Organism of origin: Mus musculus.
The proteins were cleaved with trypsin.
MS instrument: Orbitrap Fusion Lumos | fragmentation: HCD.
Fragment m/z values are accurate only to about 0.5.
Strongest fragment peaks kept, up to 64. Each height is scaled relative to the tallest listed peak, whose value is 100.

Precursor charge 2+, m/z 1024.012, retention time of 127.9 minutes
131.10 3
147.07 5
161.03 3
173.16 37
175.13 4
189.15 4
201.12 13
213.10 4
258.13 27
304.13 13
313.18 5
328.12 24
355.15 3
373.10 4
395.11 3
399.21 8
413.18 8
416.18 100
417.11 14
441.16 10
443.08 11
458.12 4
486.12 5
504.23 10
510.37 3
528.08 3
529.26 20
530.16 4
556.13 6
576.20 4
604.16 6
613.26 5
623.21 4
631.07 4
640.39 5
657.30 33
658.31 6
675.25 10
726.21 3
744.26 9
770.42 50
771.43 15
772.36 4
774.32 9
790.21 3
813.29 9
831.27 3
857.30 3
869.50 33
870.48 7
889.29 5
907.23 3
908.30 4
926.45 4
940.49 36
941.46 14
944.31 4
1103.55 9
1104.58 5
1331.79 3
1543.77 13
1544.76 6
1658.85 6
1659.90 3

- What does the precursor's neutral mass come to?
  First m/z − 1.00728, then × 2: 2046.009 Da.

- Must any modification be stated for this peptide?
  No, none to report.

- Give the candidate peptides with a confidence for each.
  SIGMDPDDIYAVIQIPGSR (confidence 0.99)

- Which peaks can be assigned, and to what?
  y4 = 416.18, y7 = 770.42, a2 = 173.16, y9 = 940.49, y6 = 657.30, y8 = 869.50, b3 = 258.13, y5 = 529.26, y7 isotope = 771.43, y9 isotope = 941.46, y4 isotope = 417.11, b2 = 201.12, y14 = 1543.77, b5 = 504.23, b8-H2O = 813.29, y10 = 1103.55, y4-NH3 = 399.21, y8 isotope = 870.48, y15 = 1658.85, y6 isotope = 658.31, y14 isotope = 1544.76, b5-H2O = 486.12, y10 isotope = 1104.58, y6-NH3 = 640.39, b9-H2O = 926.45, y5 isotope = 530.16, b9 = 944.31, y1 = 175.13, y15 isotope = 1659.90, b8 = 831.27, y12 = 1331.79

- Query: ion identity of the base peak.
  You are looking at y4 at m/z 416.18, which corresponds to the last 4 residues (PGSR), charge 1+.

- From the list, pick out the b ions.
  b2, b3, b5, b8 and b9.